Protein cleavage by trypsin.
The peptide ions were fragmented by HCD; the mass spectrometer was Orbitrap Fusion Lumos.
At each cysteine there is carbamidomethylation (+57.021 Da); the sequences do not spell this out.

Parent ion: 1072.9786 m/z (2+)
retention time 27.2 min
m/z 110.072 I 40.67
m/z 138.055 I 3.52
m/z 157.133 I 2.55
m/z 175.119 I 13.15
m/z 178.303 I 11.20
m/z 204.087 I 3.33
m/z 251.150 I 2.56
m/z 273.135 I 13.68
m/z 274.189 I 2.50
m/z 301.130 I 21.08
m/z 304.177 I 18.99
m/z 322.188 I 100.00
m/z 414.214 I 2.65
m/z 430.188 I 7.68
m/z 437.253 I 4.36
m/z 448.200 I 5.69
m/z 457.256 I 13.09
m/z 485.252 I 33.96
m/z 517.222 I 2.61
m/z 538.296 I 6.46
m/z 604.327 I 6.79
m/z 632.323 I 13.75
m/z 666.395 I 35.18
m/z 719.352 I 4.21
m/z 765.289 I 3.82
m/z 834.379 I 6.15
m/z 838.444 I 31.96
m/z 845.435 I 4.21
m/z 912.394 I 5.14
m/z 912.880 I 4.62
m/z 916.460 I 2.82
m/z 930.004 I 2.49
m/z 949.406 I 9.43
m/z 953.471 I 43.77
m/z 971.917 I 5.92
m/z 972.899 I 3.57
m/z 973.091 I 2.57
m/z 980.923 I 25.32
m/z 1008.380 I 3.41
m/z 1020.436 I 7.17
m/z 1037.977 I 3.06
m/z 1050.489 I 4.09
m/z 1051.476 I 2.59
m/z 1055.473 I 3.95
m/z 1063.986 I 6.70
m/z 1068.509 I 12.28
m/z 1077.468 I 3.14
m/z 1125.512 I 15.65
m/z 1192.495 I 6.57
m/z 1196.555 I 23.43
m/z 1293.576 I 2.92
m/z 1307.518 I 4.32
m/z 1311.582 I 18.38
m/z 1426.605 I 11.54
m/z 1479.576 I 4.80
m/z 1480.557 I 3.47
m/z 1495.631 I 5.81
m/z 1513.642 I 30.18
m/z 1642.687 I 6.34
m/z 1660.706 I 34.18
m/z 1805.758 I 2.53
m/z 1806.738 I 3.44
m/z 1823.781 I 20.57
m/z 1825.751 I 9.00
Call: ALHYFSDDAGN[Deamidated]DGDKTYVR
Estimated probability: 99%
Elemental formula: C93H133N25O34
Theoretical neutral mass: 2143.9447 Da
Error: -0.9 ppm
Matched intensity: 90%
Measured neutral mass: 2143.943 Da
Residues the ladder does not order: A1-L2, G13-D14
Peak annotations: 110.072 (imm. H), 157.133 (a2), 175.119 (y1), 251.150 (int(LH)), 273.135 (int(HY-CO)), 274.189 (y2), 301.130 (int(HY)), 304.177 (b3-H2O), 322.188 (b3), 414.214 (int(LHY)), 437.253 (y3), 448.200 (int(HYF)), 457.256 (a4), 485.252 (b4), 538.296 (y4), 604.327 (a5), 632.323 (b5), 666.395 (y5), 719.352 (b6), 834.379 (b7), 838.444 (y7), 912.394 (y16++), 949.406 (b8), 953.471 (y8), 971.917 (y17-H2O++), 980.923 (y17++), 1020.436 (b9), 1050.489 (y9-H2O), 1051.476 (y9-NH3), 1063.986 (prec-H2O++), 1068.509 (y9), 1077.468 (b10), 1125.512 (y10), 1192.495 (b11), 1196.555 (y11), 1293.576 (y12-H2O), 1307.518 (b12), 1311.582 (y12), 1426.605 (y13), 1479.576 (b14), 1495.631 (y14-H2O), 1513.642 (y14), 1642.687 (y15-H2O), 1660.706 (y15), 1805.758 (y16-H2O), 1806.738 (y16-NH3), 1823.781 (y16)